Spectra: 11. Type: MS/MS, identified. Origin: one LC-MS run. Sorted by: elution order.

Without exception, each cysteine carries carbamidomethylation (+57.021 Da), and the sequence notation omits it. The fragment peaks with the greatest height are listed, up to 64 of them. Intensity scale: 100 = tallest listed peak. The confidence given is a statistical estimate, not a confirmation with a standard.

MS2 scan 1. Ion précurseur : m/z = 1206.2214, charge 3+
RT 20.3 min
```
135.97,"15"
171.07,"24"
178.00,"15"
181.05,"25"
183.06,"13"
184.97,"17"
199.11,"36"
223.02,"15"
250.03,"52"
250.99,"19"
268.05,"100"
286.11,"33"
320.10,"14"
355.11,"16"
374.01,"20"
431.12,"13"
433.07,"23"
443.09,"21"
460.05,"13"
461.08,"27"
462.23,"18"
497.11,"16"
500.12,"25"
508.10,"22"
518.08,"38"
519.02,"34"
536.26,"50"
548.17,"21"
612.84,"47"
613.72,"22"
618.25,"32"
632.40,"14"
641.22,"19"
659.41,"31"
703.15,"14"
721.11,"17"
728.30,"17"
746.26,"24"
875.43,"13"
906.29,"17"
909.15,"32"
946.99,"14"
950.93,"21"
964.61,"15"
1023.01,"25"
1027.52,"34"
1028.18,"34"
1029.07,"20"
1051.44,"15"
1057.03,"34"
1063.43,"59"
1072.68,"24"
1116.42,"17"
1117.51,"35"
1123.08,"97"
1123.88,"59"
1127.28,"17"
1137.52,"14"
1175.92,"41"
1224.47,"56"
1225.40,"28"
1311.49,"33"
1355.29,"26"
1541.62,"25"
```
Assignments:
immonium Y: 135.97
a2: 223.02
a3: 320.10
b4-H2O: 431.12
y4-NH3: 443.09
y4: 460.05
b5-H2O: 518.08
b5: 536.26
y12^2: 612.84
y6: 618.25
b7-H2O: 728.30
b7: 746.26
y18^2 or b18^2: 950.93
y30^3: 1057.03
y20^2: 1063.43
y32^3: 1123.08
y21^2 or y11: 1127.28
y22^2: 1175.92
y12: 1224.47
y12 iso1: 1225.40
y13: 1311.49
y29^2: 1541.62
Match: YSPTSPLYSPSSPQHSPSNQYSPTGSTYSATSPR (confidence 90%)
Modified residues: none
Precursor mass error: +0.9 ppm
Matched intensity: 40%
Observed mass: 3615.642 Da

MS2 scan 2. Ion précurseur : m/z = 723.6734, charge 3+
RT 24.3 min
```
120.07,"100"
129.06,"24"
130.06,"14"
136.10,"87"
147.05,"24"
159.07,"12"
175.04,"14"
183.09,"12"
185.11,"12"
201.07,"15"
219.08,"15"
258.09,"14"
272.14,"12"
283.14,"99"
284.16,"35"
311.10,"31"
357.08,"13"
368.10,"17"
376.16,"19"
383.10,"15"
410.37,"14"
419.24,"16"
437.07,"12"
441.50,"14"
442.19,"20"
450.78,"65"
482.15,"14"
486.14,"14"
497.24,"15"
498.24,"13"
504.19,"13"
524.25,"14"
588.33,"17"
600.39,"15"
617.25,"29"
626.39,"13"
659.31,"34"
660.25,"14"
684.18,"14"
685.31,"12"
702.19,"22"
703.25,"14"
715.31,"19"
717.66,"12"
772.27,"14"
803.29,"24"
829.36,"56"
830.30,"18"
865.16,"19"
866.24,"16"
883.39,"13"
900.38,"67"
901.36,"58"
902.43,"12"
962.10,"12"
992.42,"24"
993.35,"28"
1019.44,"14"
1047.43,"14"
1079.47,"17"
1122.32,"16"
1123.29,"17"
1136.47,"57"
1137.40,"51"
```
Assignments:
immonium F: 120.07
immonium Y: 136.10
y1: 147.05
immonium W: 159.07
y2-NH3: 258.09
y3: 376.16
y7^2: 450.78
y4-H2O: 486.14
b8^2: 497.24
y4: 504.19
y8^2: 524.25
y5: 617.25
b6-H2O or b11^2: 684.18
b6: 702.19
precursor-H2O^3: 717.66
y6: 803.29
b7: 865.16
y7-NH3: 883.39
y7: 900.38
b8: 993.35
y8: 1047.43
b9: 1122.32
Match: FSHDSQYQEFPWLQTQK (confidence 99%)
Modified residues: none
Precursor mass error: +0.9 ppm
Matched intensity: 40%
Observed mass: 2167.998 Da

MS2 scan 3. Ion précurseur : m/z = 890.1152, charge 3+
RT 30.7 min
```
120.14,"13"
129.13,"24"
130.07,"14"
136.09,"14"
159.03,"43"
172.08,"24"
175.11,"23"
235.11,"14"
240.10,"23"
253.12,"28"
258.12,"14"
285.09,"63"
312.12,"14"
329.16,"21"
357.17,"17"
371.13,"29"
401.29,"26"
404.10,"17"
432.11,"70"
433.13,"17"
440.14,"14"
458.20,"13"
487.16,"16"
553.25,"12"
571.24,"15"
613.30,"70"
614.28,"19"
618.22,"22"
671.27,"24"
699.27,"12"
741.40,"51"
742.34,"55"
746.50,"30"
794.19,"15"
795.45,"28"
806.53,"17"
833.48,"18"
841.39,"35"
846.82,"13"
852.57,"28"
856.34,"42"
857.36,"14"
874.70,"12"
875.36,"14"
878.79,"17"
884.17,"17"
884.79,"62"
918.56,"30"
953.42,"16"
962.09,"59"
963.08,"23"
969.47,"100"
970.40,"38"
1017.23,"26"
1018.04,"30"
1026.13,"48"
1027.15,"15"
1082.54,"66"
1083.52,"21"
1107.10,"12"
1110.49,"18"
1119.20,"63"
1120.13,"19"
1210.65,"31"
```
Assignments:
immonium F: 120.14
immonium W: 159.03
y1: 175.11
b3: 285.09
y6^2: 371.13
y3: 401.29
a4: 404.10
b4: 432.11
b4 iso1: 433.13
y5: 613.30
y5 iso1: 614.28
b5: 618.22
y11^2: 699.27
y6: 741.40
y19^3: 795.45
y13^2: 806.53
y20^3 or b7: 833.48
b14-H2O^2: 841.39
y21^3: 852.57
y7: 856.34
y7 iso1: 857.36
y14^2: 875.36
precursor-H2O^3: 884.17
y15^2: 918.56
y16^2: 962.09
y8: 969.47
y8 iso1: 970.40
y17^2: 1026.13
y9: 1082.54
y9 iso1: 1083.52
y18^2: 1119.20
Match: [+42.0106]-AGNFWQSSHSQQWILDKPDLLR (confidence 99%)
Modified residues: acetylation on the N-terminus
Precursor mass error: +1.6 ppm
Matched intensity: 62%
Observed mass: 2667.324 Da

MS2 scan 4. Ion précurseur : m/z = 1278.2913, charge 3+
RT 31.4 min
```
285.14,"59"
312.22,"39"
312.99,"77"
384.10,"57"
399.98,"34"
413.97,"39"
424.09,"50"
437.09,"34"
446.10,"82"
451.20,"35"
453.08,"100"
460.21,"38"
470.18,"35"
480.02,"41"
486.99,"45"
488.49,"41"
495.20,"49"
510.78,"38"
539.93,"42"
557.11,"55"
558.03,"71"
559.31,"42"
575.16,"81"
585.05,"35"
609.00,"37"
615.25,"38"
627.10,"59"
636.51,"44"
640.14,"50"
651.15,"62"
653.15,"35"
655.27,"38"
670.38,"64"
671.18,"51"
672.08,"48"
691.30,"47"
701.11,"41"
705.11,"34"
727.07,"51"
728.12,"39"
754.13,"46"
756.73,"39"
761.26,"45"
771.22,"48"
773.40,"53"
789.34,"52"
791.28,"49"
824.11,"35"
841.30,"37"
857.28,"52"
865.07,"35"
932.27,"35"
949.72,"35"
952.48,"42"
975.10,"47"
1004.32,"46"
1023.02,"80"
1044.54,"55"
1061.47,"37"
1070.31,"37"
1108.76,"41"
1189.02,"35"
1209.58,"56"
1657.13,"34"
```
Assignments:
y4: 446.10
b7: 575.16
y6: 705.11
b9: 789.34
b20^2: 857.28
y22^2 or b26^2: 1209.58
Match: SNAGSSALTPSGAVGSASNPITIDDFDAPLNLSMKPSDK (confidence 90%)
Modified residues: none
Precursor mass error: +1.2 ppm
Matched intensity: 12%
Observed mass: 3831.852 Da

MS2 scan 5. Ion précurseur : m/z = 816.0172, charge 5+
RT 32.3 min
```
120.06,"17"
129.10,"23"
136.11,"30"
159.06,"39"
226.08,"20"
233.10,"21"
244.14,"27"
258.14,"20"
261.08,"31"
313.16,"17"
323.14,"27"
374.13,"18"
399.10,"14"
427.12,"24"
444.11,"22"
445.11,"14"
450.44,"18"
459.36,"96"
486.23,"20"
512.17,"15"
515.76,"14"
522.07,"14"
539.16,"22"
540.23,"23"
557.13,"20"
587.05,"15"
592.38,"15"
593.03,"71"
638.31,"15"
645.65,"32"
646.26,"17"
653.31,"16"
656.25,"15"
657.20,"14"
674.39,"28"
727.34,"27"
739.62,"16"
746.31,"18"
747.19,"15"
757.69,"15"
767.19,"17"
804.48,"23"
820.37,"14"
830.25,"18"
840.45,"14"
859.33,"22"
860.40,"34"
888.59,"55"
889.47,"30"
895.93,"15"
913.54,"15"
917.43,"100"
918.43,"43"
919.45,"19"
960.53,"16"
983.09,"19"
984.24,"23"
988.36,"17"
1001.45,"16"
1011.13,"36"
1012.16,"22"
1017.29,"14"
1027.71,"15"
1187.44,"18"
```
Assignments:
immonium F: 120.06
y1-H2O: 129.10
immonium Y: 136.11
immonium W: 159.06
y2-H2O: 226.08
y2: 244.14
b2: 258.14
b3-NH3: 427.12
b3: 444.11
y8^2: 459.36
y9^2: 515.76
b4-H2O: 539.16
b4-NH3: 540.23
b4: 557.13
b5-H2O: 638.31
b5: 656.25
y7: 820.37
y15^2: 888.59
y8: 917.43
y8 iso1: 918.43
y24^3: 988.36
b8: 1001.45
Match: QEWIVEDTIGNWWRPNFEPPQYPYIPPHITKPK (confidence 90%)
Modified residues: none
Precursor mass error: +1.8 ppm
Matched intensity: 43%
Observed mass: 4075.050 Da

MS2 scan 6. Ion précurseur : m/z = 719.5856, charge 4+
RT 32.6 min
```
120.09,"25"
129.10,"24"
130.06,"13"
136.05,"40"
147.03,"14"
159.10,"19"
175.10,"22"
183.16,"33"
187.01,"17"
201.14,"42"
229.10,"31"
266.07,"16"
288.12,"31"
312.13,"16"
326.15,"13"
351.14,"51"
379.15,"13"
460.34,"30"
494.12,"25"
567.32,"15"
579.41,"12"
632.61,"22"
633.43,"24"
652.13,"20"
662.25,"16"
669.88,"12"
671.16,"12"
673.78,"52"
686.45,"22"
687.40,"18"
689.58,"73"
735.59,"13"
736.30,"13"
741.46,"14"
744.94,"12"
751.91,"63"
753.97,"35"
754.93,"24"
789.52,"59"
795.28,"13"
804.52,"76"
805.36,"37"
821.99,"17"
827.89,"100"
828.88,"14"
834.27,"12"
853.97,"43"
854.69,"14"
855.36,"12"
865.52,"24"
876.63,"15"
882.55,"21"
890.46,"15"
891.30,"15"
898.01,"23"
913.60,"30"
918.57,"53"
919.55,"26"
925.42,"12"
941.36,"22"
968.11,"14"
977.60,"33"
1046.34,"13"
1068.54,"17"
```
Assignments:
immonium F: 120.09
immonium Y: 136.05
y1: 175.10
y7^2: 460.34
b4: 494.12
y9^2: 567.32
y11^2: 689.58
y12^2: 753.97
y13^2: 804.52
y14^2: 853.97
y15^2: 918.57
b8: 941.36
y16^2: 968.11
Match: YDTNKDGFVEVTELMVDMNLDRDR (confidence 99%)
Modified residues: none
Precursor mass error: -1.1 ppm
Matched intensity: 28%
Observed mass: 2874.313 Da

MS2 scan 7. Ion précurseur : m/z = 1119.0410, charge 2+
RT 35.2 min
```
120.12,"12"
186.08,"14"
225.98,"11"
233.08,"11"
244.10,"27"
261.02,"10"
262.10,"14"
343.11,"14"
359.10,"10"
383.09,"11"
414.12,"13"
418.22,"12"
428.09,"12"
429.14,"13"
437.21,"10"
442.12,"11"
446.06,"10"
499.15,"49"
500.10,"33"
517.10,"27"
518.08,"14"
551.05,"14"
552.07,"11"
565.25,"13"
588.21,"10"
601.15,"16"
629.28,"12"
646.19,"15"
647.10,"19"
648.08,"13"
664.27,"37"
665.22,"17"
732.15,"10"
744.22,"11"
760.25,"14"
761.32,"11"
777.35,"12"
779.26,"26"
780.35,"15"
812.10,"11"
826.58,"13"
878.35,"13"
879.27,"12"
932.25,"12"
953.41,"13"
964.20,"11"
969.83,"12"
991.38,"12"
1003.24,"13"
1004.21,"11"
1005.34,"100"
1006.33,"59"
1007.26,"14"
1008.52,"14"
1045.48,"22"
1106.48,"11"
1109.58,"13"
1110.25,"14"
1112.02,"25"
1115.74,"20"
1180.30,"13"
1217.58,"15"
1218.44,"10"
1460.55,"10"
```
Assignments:
immonium F: 120.12
y2-H2O: 225.98
a2: 233.08
y2: 244.10
b2: 261.02
y4: 418.22
b4-H2O: 428.09
b4-NH3: 429.14
b4: 446.06
b5-H2O: 499.15
b5: 517.10
y5: 565.25
b6-H2O: 646.19
b6-NH3: 647.10
y6: 664.27
y6 iso1: 665.22
b7-NH3: 760.25
b7: 777.35
y7: 779.26
y7 iso1: 780.35
y17^2: 953.41
b9-NH3: 1003.24
y9: 1005.34
y9 iso1: 1006.33
precursor-H2O^2: 1110.25
y11: 1217.58
y11 iso1: 1218.44
y13: 1460.55
Match: EMANAFINEVLPEDVFSSPK (confidence 99%)
Modified residues: none
Precursor mass error: -2.1 ppm
Matched intensity: 55%
Observed mass: 2236.067 Da

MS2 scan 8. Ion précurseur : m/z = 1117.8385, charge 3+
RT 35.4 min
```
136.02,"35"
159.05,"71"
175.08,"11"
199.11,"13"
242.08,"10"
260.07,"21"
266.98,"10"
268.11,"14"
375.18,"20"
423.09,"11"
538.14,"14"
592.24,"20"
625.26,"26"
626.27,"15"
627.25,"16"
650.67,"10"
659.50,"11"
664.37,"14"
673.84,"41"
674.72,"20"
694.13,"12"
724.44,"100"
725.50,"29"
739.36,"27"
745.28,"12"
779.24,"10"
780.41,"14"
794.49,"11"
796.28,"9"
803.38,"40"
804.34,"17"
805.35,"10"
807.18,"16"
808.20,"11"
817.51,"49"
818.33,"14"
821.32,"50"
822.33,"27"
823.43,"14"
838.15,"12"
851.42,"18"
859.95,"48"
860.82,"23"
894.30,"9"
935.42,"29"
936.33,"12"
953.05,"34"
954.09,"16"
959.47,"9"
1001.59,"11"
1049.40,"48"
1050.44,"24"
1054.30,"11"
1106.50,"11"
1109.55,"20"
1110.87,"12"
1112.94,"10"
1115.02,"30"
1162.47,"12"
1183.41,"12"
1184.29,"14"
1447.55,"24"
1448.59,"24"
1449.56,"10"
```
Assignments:
immonium Y: 136.02
immonium W: 159.05
y1: 175.08
y3: 375.18
y4: 538.14
b10^2: 592.24
y5: 625.26
b11^2: 673.84
b6: 694.13
y6: 724.44
y6 iso1: 725.50
b12^2: 739.36
a7: 779.24
b13^2: 803.38
b7: 807.18
y14^2: 817.51
y7: 821.32
y7 iso1: 822.33
b14^2: 859.95
b8: 894.30
y8: 935.42
y8 iso1: 936.33
b15^2: 953.05
b16^2: 1001.59
y9: 1049.40
y9 iso1: 1050.44
b9: 1054.30
y10: 1162.47
b10: 1183.41
y13: 1447.55
y13 iso1: 1448.59
Match: DDPNHDLSCEYMQLWPTSINNPVSYSLR (confidence 99%)
Modified residues: only the fixed ones
Precursor mass error: -1.1 ppm
Matched intensity: 66%
Observed mass: 3350.494 Da

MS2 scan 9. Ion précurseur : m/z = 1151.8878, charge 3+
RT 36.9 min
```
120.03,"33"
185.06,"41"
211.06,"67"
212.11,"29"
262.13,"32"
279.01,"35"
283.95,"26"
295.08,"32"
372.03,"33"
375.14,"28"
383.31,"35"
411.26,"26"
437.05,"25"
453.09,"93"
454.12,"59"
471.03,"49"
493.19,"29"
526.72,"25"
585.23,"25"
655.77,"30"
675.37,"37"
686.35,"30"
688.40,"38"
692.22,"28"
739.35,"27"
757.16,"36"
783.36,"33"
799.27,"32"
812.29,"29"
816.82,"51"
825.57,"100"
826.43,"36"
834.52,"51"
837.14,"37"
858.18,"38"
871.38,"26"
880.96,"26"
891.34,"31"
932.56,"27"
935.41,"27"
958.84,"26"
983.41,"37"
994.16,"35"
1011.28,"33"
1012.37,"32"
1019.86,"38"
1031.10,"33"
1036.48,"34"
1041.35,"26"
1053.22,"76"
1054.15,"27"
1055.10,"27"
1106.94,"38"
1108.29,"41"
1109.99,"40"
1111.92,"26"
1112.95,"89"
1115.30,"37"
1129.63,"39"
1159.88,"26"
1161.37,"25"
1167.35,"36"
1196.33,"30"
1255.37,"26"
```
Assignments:
immonium F: 120.03
b2: 185.06
b5: 471.03
b16^2: 834.52
y7: 837.14
b17^2: 891.34
y17-H2O^2 or y8-NH3: 935.41
b10: 1011.28
y9: 1053.22
y9 iso1: 1054.15
y20^2 or b11-NH3: 1108.29
Match: SPQSAPAWDANNAQQTLPSIPLITDDDDFGLR (confidence 90%)
Modified residues: none
Precursor mass error: -2.0 ppm
Matched intensity: 19%
Observed mass: 3452.642 Da

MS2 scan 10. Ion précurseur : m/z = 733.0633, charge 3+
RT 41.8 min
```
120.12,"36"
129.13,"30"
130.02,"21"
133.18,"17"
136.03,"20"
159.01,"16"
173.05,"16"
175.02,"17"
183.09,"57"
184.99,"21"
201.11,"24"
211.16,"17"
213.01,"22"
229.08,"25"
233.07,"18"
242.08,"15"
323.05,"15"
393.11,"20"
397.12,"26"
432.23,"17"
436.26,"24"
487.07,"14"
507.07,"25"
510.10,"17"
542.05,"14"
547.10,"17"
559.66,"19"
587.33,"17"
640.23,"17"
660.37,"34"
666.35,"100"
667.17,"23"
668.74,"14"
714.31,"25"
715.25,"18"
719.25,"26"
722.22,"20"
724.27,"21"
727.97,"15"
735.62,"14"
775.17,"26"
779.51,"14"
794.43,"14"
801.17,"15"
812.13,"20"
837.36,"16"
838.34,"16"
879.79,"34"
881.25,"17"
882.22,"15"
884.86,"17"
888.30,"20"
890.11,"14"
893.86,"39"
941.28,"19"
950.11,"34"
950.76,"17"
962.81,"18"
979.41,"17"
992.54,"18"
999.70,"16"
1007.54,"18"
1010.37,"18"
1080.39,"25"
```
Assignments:
immonium Y: 136.03
a2: 173.05
b2-H2O: 183.09
b2: 201.11
b4-H2O: 393.11
y3: 397.12
y4: 510.10
y12^2 or y18^3: 666.35
y6: 722.22
y15^2: 837.36
y16^2: 893.86
y17^2: 950.11
y9: 979.41
y10: 1080.39
Match: ISPLLDVEIHTVSAPDISYK (confidence 99%)
Modified residues: none
Precursor mass error: +0.1 ppm
Matched intensity: 31%
Observed mass: 2196.168 Da

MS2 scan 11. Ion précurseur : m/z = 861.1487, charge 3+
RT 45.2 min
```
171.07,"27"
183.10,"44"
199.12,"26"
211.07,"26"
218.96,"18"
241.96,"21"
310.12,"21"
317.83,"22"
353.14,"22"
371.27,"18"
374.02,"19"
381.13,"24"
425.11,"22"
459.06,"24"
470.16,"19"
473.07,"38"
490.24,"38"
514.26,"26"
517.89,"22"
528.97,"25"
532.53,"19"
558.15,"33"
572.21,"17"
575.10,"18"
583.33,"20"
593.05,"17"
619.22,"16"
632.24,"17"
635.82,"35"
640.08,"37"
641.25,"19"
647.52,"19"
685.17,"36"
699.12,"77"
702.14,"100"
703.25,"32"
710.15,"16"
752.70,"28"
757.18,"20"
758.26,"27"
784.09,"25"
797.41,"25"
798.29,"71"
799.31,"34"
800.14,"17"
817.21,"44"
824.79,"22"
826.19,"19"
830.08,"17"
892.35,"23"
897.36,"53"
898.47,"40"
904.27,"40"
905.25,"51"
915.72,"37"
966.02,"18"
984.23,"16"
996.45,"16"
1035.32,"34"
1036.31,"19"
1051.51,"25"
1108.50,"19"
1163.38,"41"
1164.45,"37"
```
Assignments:
a2: 171.07
b2: 199.12
b4: 459.06
y4-NH3: 473.07
y4: 490.24
b5: 572.21
y6-NH3: 685.17
y6: 702.14
y6 iso1: 703.25
b13^2: 710.15
y7: 817.21
b8: 897.36
y8: 904.27
b9 or y19-H2O^2: 996.45
y9: 1035.32
y9 iso1: 1036.31
y11: 1163.38
y11 iso1: 1164.45
Match: VVPYIVLLVVPLLGAMSDPDESVR (confidence 99%)
Modified residues: none
Precursor mass error: +0.2 ppm
Matched intensity: 34%
Observed mass: 2580.424 Da

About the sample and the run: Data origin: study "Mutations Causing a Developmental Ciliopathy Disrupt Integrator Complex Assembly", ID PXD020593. The study's record names Drosophila melanogaster and Homo sapiens. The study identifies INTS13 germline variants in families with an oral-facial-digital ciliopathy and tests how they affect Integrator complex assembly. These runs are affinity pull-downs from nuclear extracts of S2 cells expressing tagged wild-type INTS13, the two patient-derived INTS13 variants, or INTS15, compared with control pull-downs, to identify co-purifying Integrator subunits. The sample: strain: S2. Proteins were digested with trypsin. These spectra were measured on Orbitrap Fusion. The fragment scans are low resolution (about ±0.5 m/z).